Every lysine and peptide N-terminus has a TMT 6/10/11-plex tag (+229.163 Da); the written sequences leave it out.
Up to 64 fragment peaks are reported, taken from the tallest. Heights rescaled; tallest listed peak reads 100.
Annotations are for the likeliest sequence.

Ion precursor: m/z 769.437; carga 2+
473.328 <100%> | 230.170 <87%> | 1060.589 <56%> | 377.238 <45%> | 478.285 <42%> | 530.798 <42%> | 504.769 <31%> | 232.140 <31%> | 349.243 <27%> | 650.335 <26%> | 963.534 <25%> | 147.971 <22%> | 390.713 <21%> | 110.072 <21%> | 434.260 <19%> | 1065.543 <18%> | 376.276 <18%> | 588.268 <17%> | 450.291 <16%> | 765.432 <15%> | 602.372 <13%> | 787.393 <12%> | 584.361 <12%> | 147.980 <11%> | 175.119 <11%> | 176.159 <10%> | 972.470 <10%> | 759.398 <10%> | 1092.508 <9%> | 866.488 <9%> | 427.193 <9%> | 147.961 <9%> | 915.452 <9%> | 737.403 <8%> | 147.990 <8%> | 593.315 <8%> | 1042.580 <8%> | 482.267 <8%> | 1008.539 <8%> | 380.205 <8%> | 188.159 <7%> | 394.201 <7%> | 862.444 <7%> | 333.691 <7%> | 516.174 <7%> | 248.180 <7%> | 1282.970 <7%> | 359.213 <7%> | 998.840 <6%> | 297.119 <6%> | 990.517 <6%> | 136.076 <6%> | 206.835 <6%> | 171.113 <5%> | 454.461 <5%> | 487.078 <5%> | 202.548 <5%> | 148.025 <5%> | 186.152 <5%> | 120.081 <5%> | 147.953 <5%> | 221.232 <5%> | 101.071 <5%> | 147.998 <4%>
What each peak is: 376.276 = y1, 473.328 = y2, 602.372 = y3, 765.432 = y4, 866.488 = y5, 963.534 = y6, 482.267 = y6^2, 1060.589 = y7, 530.798 = y7^2, 377.238 = b1, 478.285 = b2, 1065.543 = b7, 584.361 = y3-H2O, 1042.580 = y7-H2O, 349.243 = a1, 450.291 = a2, 588.268 = internal PPTYE, 120.081 = Imm-F, 136.076 = Imm-Y, 230.170 = whole tag
Candidate: FTPPTYEPK (99%)
Mods: only the fixed ones
Calculated monoisotopic mass: 1536.8594 Da
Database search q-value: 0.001
Neutral mass: 1536.859 Da

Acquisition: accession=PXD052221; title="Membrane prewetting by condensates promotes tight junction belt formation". Organism of origin: Canis lupus familiaris. Recorded for this sample: strain: MDCK-II. The proteins had been digested by trypsin. The peptides were measured on Orbitrap Fusion Lumos.